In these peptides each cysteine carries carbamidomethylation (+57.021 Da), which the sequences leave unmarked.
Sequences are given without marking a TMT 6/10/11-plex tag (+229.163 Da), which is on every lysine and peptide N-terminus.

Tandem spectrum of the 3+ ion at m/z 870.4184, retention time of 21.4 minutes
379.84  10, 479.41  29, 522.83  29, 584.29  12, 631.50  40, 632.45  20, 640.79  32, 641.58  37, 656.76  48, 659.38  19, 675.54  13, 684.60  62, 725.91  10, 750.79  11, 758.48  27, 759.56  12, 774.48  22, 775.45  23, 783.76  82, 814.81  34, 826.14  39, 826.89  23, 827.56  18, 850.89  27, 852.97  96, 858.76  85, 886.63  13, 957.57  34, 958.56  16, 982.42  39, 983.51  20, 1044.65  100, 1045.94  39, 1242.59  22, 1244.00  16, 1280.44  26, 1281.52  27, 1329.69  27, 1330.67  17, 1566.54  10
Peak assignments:
y9: 982.42
y13: 1280.44
y13 2+: 640.79
y14 2+: 684.60
y16 2+: 783.76
y17 2+: 826.89
b5: 659.38
b6: 758.48
b6 2+: 379.84
b7: 886.63
b8: 957.57
b8 2+: 479.41
b9: 1044.65
b9 2+: 522.83
b11: 1242.59
b12: 1329.69
b16 2+: 814.81
y14-H2O 2+: 675.54
y15-H2O 2+: 725.91
y16-H2O 2+: 774.48
y22-H2O 2+: 1045.94
b6 iso1: 759.56
b8 iso1: 958.56
y9 iso1: 983.51
b12 iso1: 1330.67
Ranked matches:
1. ALSSAVQASPTSPGGSPSS(+79.97)PSSGQR, likely
2. ALSSAVQASPTSPGGSPS(+79.97)SPSSGQR, long shot
Too few site-determining ions to place the modification firmly.
Species: Homo sapiens

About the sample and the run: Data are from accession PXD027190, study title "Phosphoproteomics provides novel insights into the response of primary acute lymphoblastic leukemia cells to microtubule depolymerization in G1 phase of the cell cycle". Species sampled: Homo sapiens. Digestion of the proteins employed trypsin. Note that the instrument was Orbitrap Fusion Lumos. Expect fragment mass errors of up to 0.5 m/z.